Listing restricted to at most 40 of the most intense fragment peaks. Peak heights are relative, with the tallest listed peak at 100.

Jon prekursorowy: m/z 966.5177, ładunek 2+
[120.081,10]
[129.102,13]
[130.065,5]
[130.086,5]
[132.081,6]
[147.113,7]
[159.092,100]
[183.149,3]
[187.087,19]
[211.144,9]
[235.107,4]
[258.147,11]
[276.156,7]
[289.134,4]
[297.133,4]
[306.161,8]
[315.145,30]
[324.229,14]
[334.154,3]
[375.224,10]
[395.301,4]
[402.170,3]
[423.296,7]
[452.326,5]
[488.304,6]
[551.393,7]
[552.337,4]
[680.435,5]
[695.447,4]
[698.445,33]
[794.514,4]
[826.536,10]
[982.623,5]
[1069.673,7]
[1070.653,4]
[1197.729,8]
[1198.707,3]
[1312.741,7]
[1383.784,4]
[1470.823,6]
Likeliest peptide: GAWFSADGASGVKPLLVEK (0.99)
Mods: none
Theoretical neutral mass: 1931.0153 Da
Precursor error: +2.9 ppm
Intensity explained: 85%
Bond coverage: 13 of 18
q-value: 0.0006
Source protein: Ice nucleation protein (PROFUN_00189, A0A2P6P0Y4)
Species: Planoprotostelium fungivorum
Observed mass: 1931.021 Da
Residues whose order the peaks leave open: G1-W3, G8-A9, G11-V12, P14-L15
Fragment ions: y1 (147.113) | y2 (276.156) | y3 (375.224) | y4 (488.304) | y6 (698.445) | y7 (826.536) | y9 (982.623) | y10 (1069.673) | y12 (1197.729) | y13 (1312.741) | y14 (1383.784) | y15 (1470.823) | b3 (315.145) | y1-H2O (129.102) | y1-NH3 (130.086) | y2-H2O (258.147) | y6-H2O (680.435) | b3-H2O (297.133) | int(PL-CO) (183.149) | int(PL) (211.144) | int(FS) (235.107) | int(WF-CO) (306.161) | int(PLL) (324.229) | int(WF) (334.154) | int(PLLV) (423.296) | int(KPLL) (452.326) | int(PLLVE) (552.337) | Imm-F (120.081) | Imm-W (159.092)

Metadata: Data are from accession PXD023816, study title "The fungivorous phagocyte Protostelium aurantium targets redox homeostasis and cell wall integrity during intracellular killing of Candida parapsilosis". Species in the dataset: Lodderomyces parapsilosis and Planoprotostelium fungivorum. Amoebae sonicated; granule-enriched pellet extracted with 2% acetic acid, concentrated (10 kDa filter), reduced, alkylated, precipitated, trypsin/LysC digested; nano-LC (Acclaim PepMap C18, 50 cm) on Q Exactive HF, positive mode, data-dependent Top15 HCD. Experimental condition: material: amoeba trophozoite cytoplasmic granules; medium: 2 mM phosphate buffer with Candida parapsilosis as food; extract: 2% acetic acid extract of membrane pellet, 10 kDa concentrated. Enzyme: trypsin. For these measurements the instrument was Q Exactive HF.